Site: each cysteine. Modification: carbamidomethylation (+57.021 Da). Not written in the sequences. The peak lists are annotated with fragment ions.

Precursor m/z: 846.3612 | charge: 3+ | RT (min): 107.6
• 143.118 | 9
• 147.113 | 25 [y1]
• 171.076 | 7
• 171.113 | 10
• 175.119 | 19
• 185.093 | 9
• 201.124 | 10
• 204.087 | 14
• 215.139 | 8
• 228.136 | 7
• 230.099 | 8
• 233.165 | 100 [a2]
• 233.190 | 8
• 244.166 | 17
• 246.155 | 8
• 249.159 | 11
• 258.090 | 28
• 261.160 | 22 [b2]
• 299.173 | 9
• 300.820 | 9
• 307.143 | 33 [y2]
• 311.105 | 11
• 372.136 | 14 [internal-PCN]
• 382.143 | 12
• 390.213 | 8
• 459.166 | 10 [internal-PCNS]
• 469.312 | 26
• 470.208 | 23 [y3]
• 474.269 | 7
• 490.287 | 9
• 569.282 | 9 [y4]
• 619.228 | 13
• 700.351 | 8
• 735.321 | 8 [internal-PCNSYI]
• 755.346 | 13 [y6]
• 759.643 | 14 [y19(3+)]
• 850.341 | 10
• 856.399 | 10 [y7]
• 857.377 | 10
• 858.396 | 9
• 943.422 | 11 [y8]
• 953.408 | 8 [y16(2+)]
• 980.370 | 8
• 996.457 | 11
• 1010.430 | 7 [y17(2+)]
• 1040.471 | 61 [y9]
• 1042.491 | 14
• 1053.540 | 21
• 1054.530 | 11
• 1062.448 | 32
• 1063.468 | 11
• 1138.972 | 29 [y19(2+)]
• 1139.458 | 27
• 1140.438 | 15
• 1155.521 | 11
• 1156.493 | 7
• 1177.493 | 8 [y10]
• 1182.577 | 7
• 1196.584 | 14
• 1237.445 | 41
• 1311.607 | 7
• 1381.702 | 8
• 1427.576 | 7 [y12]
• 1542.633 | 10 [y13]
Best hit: FLPCNSYIDSYDPSTGEVYCK with a sodium ion in place of a proton (+21.982 Da); the site is not settled - probable

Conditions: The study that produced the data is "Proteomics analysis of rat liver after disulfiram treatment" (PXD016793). The sample comes from Rattus norvegicus. Sample conditions: strain: Sprague-Dawley; material: liver; treatment: disulfiram; dose: 100 mg/kg body weight; medium: standard diet; time: 12 weeks. Digestion: trypsin. Fragmentation was carried out by HCD, with Q Exactive as the instrument.